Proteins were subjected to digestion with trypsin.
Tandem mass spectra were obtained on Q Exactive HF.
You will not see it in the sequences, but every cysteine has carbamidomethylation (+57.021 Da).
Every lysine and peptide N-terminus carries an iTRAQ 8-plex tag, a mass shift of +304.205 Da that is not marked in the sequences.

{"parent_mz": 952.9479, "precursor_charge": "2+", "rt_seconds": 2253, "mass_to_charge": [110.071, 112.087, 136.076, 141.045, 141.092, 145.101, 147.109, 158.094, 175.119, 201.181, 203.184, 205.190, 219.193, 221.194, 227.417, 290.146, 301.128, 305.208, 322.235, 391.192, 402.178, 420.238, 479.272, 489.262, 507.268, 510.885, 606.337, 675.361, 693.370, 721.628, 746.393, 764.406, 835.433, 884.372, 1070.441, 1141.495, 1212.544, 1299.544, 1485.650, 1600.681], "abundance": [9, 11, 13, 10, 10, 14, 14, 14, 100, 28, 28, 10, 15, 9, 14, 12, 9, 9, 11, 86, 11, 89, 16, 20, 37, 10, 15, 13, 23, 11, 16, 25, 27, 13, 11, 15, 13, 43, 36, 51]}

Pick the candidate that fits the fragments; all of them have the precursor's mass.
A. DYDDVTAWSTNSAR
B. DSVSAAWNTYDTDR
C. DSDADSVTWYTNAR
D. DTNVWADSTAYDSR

B, that is, DSVSAAWNTYDTDR.

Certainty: 99%
What each peak is:
175.119,y1
290.146,y2
391.192,y3
884.372,y7
1070.441,y8
1141.495,y9
1212.544,y10
1299.544,y11
1485.650,y13
420.238,b1
507.268,b2
606.337,b3
693.370,b4
764.406,b5
835.433,b6
158.094,y1-NH3
489.262,b2-H2O
675.361,b4-H2O
746.393,b5-H2O
479.272,a2
301.128,int(WN)
402.178,int(WNT)
112.087,Imm-R-NH3
136.076,Imm-Y